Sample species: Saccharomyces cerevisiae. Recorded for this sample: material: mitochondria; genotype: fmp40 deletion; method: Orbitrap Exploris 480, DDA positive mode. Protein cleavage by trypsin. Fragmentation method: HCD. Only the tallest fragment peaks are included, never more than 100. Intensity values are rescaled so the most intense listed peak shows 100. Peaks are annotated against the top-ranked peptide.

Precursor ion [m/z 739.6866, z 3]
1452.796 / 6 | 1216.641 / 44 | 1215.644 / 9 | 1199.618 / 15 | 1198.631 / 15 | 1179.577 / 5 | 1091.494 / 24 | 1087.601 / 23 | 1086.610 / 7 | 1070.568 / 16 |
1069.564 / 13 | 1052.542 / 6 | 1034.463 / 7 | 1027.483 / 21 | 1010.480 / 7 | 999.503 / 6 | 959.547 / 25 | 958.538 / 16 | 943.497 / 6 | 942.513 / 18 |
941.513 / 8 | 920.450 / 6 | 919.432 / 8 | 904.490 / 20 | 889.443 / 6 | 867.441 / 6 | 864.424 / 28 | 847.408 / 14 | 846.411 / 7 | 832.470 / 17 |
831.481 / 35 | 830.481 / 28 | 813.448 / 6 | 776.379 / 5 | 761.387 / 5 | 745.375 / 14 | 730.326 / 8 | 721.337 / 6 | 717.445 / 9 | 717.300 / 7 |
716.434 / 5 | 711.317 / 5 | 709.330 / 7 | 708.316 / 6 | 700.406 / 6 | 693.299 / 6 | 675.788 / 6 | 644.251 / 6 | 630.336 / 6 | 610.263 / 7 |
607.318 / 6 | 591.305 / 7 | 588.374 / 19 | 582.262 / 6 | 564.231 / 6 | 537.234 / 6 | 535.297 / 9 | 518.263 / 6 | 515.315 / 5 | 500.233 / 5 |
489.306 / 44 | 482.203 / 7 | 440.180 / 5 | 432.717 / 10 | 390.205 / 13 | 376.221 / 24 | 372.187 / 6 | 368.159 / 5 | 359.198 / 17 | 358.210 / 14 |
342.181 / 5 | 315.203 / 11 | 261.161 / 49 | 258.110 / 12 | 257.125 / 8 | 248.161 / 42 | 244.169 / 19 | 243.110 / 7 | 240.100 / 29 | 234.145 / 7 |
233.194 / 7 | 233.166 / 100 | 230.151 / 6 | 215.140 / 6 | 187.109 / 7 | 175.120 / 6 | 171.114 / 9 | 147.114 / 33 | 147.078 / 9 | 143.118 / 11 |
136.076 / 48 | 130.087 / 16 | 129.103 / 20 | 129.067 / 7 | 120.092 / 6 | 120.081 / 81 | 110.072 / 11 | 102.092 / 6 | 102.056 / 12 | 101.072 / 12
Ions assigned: 136.076 [immonium Y], 147.114 [y1], 240.100 [b2-H2O], 864.424 [b8], 1091.494 [y11], 1027.483 [b9], 129.103 [y1-H2O], 244.169 [y2], 130.087 [y1-NH3], 847.408 [b8-NH3], 745.375 [y7], 101.072 [a1], 258.110 [b2], 102.056 [immonium E], 315.203 [y3], 110.072 [immonium H], 432.717 [b8^2], 919.432 [y9], 846.411 [b8-H2O], 1034.463 [y10], 537.234 [y11-H2O^2], 630.336 [y6], 607.318 [b5], 515.315 [y5]
Potential peptides:
1. QELHVEGAYVGDSSN[Deamidated]DTVAPK 98%
PTMs: deamidation on N15; Monoisotopic mass: 2216.0233 Da; Precursor mass error: +6.6 ppm; Matched intensity: 27%; Protein's organism: Saccharomyces cerevisiae